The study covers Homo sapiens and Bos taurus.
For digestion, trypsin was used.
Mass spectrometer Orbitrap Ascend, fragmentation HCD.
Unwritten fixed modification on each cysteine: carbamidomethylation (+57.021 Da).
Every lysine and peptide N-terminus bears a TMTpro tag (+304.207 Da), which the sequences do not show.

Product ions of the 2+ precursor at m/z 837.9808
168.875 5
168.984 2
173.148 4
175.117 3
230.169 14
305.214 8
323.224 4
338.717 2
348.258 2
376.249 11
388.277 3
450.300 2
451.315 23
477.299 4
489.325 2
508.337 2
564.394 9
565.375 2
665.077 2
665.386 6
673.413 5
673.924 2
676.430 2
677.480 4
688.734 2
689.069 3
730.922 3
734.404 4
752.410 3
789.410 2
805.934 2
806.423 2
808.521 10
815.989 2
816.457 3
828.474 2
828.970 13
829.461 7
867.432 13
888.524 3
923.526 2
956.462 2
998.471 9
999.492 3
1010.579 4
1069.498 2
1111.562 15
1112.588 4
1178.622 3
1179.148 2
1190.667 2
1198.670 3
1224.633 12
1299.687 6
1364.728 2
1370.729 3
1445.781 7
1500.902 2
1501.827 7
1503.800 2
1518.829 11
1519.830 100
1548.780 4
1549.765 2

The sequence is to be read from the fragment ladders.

Since the precursor at m/z 837.9808 has charge 2+, its neutral mass is 1673.947 Da.

y-ion ladder, read starting at the C-terminus, from H2O plus a proton (19.018):
y1 451.315: +432.297 = K(+304.21)
y2 564.394: +113.079 = L/I
y3 677.480: +113.086 = L/I
y4 808.521: +131.041 = M
y6 1010.579: +202.058 = a gap that could be A + M, or D + S
y8 1198.670: +188.091 = a gap that could be S + T
End of the y ladder to MH+: 476.28 = a gap that could be A + T, after taking off the terminal +304.21

b ions: N-terminus first, starting mass one proton (1.007):
b1 376.249: +375.242 = A with the terminal +304.21
b2 477.299: +101.050 = T
b4 665.386: +188.087 = a gap that could be S + T
b5 752.410: +87.024 = S
b6 867.432: +115.022 = D
b7 998.471: +131.039 = M
b8 1111.562: +113.091 = L/I
b9 1224.633: +113.071 = L/I
Delta mass, final b ion to full peptide (MH+ minus water): 432.31 = K(+304.21)

Partial sequence: AT[188.087]SDMLLK. L = Leu or Ile.

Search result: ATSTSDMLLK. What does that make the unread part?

188.087 = ST (calculated 188.080)
Whole peptide: calculated 1673.952 Da, measured 1673.947.

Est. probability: 99%
Annotation: [(305.21, "intact tag"), (348.26, "a1"), (376.25, "b1"), (451.32, "y1"), (477.30, "b2"), (564.39, "y2"), (665.39, "b4"), (677.48, "y3"), (734.40, "b5-H2O"), (752.41, "b5"), (808.52, "y4"), (828.97, "precursor-H2O++"), (829.46, "precursor-NH3++"), (867.43, "b6"), (998.47, "b7"), (1010.58, "y6"), (1111.56, "b8"), (1198.67, "y8"), (1224.63, "b9"), (1299.69, "y9")]